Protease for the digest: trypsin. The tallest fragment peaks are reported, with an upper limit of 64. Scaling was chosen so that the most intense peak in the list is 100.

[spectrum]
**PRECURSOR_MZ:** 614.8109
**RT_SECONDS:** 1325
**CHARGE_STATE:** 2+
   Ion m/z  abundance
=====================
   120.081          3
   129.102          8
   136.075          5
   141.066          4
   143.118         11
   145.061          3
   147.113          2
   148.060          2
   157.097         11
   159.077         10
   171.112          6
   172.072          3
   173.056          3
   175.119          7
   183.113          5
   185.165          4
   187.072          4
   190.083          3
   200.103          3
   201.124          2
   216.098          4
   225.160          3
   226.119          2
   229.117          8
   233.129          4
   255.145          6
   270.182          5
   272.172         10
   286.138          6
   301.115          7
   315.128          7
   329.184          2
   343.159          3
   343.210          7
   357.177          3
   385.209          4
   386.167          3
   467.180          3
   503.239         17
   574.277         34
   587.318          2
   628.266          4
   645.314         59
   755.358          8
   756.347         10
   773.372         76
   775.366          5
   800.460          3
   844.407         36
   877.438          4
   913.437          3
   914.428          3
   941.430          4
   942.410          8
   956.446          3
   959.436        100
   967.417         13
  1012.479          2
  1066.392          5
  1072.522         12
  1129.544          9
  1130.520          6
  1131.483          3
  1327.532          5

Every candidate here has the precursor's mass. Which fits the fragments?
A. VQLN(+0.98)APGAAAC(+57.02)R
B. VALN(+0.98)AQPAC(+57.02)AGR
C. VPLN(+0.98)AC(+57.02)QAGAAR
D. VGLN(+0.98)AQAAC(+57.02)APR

Which one? D, VGLN(+0.98)AQAAC(+57.02)APR. Matched b and y ion counts: 3 for A, 3 for B, 2 for C and 14 for D.

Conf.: very strong
Peak annotations: 959.44 is y9+; 773.37 is y7+; 645.31 is y6+; 844.41 is y8+; 574.28 is y5+; 503.24 is y4+; 1072.52 is y10+; 157.10 is b2+; 143.12 is int(GL-CO); 756.35 is y7-NH3+; 159.08 is int(N(+0.98)A-CO); 272.17 is y2+; 1129.54 is y11+; 942.41 is y9-NH3+; 129.10 is a2+; 229.12 is int(LN(+0.98)); 343.21 is y3+; 175.12 is y1+; 315.13 is int(N(+0.98)AQ); 286.14 is int(GLN(+0.98)); 171.11 is int(GL); 255.15 is y2-NH3+; 270.18 is b3+; 385.21 is b4+; 187.07 is int(N(+0.98)A); 357.18 is int(GLN(+0.98)A); 200.10 is int(AQ); 386.17 is int(N(+0.98)AQA); 201.12 is int(LN(+0.98)-CO)